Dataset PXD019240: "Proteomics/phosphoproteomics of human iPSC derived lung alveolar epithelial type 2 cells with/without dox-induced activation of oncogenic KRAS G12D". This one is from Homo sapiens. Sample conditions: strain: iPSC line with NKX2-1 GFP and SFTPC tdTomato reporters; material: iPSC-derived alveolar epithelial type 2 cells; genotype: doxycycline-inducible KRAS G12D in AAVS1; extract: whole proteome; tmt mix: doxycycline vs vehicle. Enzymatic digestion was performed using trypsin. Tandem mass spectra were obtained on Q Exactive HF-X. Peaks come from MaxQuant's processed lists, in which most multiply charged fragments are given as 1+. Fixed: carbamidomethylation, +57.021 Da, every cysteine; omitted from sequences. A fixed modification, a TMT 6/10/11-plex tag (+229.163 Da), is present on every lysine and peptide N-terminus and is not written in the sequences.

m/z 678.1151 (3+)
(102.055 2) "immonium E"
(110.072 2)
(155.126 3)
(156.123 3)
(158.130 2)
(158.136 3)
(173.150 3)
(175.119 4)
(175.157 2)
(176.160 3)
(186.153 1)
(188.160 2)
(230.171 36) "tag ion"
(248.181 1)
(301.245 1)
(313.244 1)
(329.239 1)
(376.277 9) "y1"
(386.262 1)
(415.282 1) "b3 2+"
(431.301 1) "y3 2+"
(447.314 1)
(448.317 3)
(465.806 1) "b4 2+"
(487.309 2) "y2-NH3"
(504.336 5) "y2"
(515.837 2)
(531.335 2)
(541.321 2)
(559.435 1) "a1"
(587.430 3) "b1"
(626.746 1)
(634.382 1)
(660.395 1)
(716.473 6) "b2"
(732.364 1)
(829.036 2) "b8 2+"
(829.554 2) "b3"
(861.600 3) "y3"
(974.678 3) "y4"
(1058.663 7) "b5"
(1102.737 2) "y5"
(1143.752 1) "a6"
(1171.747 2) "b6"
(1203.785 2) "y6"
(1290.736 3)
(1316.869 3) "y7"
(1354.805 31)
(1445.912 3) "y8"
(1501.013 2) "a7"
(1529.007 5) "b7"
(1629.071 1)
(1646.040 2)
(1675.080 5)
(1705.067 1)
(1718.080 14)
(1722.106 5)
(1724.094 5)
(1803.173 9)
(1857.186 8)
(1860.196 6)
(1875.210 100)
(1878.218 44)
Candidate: KELTQIKQK (prob. 0.99)
Mods: only the fixed ones; Theoretical neutral mass: 2031.3227 Da; Precursor mass error: +0.4 ppm; Share of listed intensity explained: 27%; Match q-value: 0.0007; From protein: Heterogeneous nuclear ribonucleoproteins C1/C2 (HNRNPC, P07910); Stretches of unproven order: none